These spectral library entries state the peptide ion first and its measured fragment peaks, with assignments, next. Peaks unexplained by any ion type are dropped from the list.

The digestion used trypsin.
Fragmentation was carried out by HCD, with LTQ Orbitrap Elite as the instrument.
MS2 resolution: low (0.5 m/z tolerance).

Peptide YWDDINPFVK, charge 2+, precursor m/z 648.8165
1) 947.53 / 100 "y8"
2) 322.21 / 54 "a2"
3) 948.54 / 37 "y8 M+1"
4) 490.32 / 33 "y4"
5) 350.15 / 26 "b2"
6) 832.55 / 20 "y7"
7) 1133.61 / 18 "y9"
8) 159.05 / 16 "Imm-W"
9) 604.36 / 15 "y5"
10) 717.50 / 13 "y6"
11) 130.06 / 11 "y1-NH3"
12) 147.08 / 9 "y1"
13) 120.08 / 9 "Imm-F"
14) 491.28 / 9 "y4 M+1"
15) 815.45 / 8 "y7-NH3"
16) 1134.56 / 7 "y9 M+1"
17) 833.50 / 7 "y7 M+1"
18) 929.54 / 6 "y8-H2O"
19) 567.53 / 6 "y9++"
20) 587.32 / 6 "y5-NH3"
21) 393.22 / 6 "y3"
22) 246.20 / 5 "y2"
23) 351.16 / 5 "b2 M+1"
24) 605.33 / 5 "y5 M+1"
Match confidence: 99%

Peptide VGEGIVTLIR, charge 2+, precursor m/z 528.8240
1) 601.45 / 100 "y5"
2) 771.53 / 65 "y7"
3) 957.62 / 61 "y9"
4) 502.38 / 48 "y4"
5) 157.04 / 31 "b2"
6) 428.25 / 28 "a5"
7) 958.60 / 26 "y9 M+1"
8) 602.40 / 26 "y5 M+1"
9) 772.55 / 26 "y7 M+1"
10) 519.99 / 23 "precursor-H2O++"
11) 900.60 / 20 "y8"
12) 401.32 / 17 "y3"
13) 286.14 / 16 "b3"
14) 343.15 / 15 "b4"
15) 714.53 / 15 "y6"
16) 129.10 / 13 "a2"
17) 288.19 / 11 "y2"
18) 503.35 / 10 "y4 M+1"
19) 175.14 / 10 "y1"
20) 901.58 / 9 "y8 M+1"
21) 456.33 / 9 "b5"
22) 315.25 / 9 "a4"
23) 470.39 / 8 "y9-H2O++"
24) 715.46 / 7 "y6 M+1"
25) 485.30 / 7 "y4-NH3"
Match confidence: 99%

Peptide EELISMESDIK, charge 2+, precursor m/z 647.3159
1) 809.44 / 100 "y7"
2) 259.12 / 37 "b2"
3) 810.41 / 33 "y7 M+1"
4) 922.54 / 31 "y8"
5) 372.22 / 28 "b3"
6) 1035.58 / 22 "y9"
7) 354.15 / 19 "b3-H2O"
8) 722.39 / 15 "y6"
9) 591.33 / 15 "y5"
10) 231.12 / 15 "a2"
11) 260.19 / 13 "y2"
12) 923.46 / 12 "y8 M+1"
13) 241.07 / 11 "b2-H2O"
14) 1036.61 / 9 "y9 M+1"
15) 462.28 / 9 "y4"
16) 582.99 / 8 "y10++"
17) 147.11 / 6 "y1"
18) 723.38 / 5 "y6 M+1"
19) 129.13 / 5 "y1-H2O"
Match confidence: 99%

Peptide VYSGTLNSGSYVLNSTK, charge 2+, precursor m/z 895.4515
1) 1169.63 / 100 "y11"
2) 1055.58 / 69 "y10"
3) 235.14 / 66 "a2"
4) 968.56 / 63 "y9"
5) 562.38 / 49 "y5"
6) 1282.75 / 45 "y12"
7) 1170.67 / 43 "y11 M+1"
8) 449.29 / 41 "y4"
9) 1527.87 / 36 "y15"
10) 263.14 / 31 "b2"
11) 1056.67 / 26 "y10 M+1"
12) 661.42 / 24 "y6"
13) 1283.74 / 21 "y12 M+1"
14) 335.25 / 20 "y3"
15) 1528.85 / 19 "y15 M+1"
16) 1440.78 / 19 "y14"
17) 1152.62 / 18 "y11-NH3"
18) 911.49 / 18 "y8"
19) 969.50 / 17 "y9 M+1"
20) 824.54 / 16 "y7"
21) 350.20 / 16 "b3"
22) 490.31 / 15 "b5-H2O"
23) 603.35 / 13 "b6-H2O"
24) 1383.79 / 12 "y13"
25) 563.48 / 11 "y5 M+1"
26) 1441.79 / 11 "y14 M+1"
27) 508.38 / 10 "b5"
28) 1151.65 / 9 "y11-H2O"
29) 886.61 / 9 "precursor-H2O++"
30) 1265.75 / 9 "y12-NH3"
31) 576.38 / 9 "y11-H2O++"
32) 248.18 / 8 "y2"
33) 755.46 / 8 "y15-H2O++"
34) 1510.85 / 8 "y15-NH3"
35) 683.55 / 8 "y13-H2O++"
36) 1153.58 / 8 "y11-NH3 M+1"
37) 912.48 / 7 "y8 M+1"
38) 662.39 / 7 "y6 M+1"
39) 545.23 / 7 "y5-NH3"
40) 407.19 / 7 "b4"
41) 147.06 / 6 "y1"
42) 389.23 / 6 "b4-H2O"
Match confidence: 99%

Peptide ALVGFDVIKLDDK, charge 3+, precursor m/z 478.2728
1) 157.08 / 100 "a2"
2) 625.03 / 60 "y11++"
3) 185.13 / 49 "b2"
4) 575.33 / 46 "y10++"
5) 262.13 / 36 "y2"
6) 731.45 / 27 "y6"
7) 945.56 / 20 "y8"
8) 547.02 / 20 "y9++"
9) 129.11 / 19 "y1-H2O"
10) 618.39 / 19 "y5"
11) 490.27 / 16 "y4"
12) 147.11 / 15 "y1"
13) 830.54 / 12 "y7"
14) 946.55 / 10 "y8 M+1"
15) 473.33 / 10 "y8++"
16) 244.18 / 9 "y2-H2O"
17) 416.11 / 9 "y7++"
18) 377.20 / 9 "y3"
19) 1149.69 / 8 "y10"
20) 460.30 / 7 "a5"
21) 732.46 / 7 "y6 M+1"
22) 357.23 / 7 "y6-H2O++"
23) 831.52 / 6 "y7 M+1"
24) 1150.65 / 5 "y10 M+1"
25) 619.41 / 5 "y5 M+1"
26) 470.34 / 5 "b5-H2O"
Match confidence: 99%